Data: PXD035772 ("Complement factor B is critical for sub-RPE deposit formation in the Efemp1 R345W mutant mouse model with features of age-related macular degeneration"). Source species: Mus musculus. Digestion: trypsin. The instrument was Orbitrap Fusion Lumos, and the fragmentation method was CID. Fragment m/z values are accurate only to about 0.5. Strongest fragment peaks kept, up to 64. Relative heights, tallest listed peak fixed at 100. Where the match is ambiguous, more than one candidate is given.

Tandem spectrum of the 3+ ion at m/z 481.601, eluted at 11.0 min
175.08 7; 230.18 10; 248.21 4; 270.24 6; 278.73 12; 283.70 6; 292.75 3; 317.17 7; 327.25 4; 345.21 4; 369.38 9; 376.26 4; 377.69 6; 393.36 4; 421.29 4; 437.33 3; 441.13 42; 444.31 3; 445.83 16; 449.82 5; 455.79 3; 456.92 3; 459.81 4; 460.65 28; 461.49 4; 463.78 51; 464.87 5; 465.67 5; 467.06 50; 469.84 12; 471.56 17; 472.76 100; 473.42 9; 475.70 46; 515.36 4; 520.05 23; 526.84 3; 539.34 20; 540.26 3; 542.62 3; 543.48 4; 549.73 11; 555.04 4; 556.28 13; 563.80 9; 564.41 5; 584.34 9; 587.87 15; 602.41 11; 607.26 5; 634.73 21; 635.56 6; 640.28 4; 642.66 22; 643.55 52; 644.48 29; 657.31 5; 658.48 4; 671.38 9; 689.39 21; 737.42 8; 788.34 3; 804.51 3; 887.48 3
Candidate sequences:
  (+229.16)-SPTSSPTPQRR (confident)
Backbone bonds with an ion: 7 of 10
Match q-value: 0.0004
From protein: Dynamin-1 (Dnm1, P39053)
Location: 774-784
Protein's organism: Mus musculus
Precursor neutral mass: 1441.781 Da
Marked peaks: {"175.08": "y1", "230.18": "y3^2", "278.73": "y4^2", "317.17": "b1", "345.21": "b5^2", "377.69": "y6^2", "421.29": "y7^2", "441.13": "y3-H2O", "444.31": "b7^2", "475.70": "precursor-H2O^3", "539.34": "y4-NH3", "540.26": "y4-NH3 13C", "556.28": "y4", "563.80": "y10^2", "584.34": "b4-H2O", "602.41": "b4", "634.73": "b10^2", "657.31": "y5", "671.38": "b5-H2O", "689.39": "b5", "737.42": "y6-NH3", "887.48": "b7"}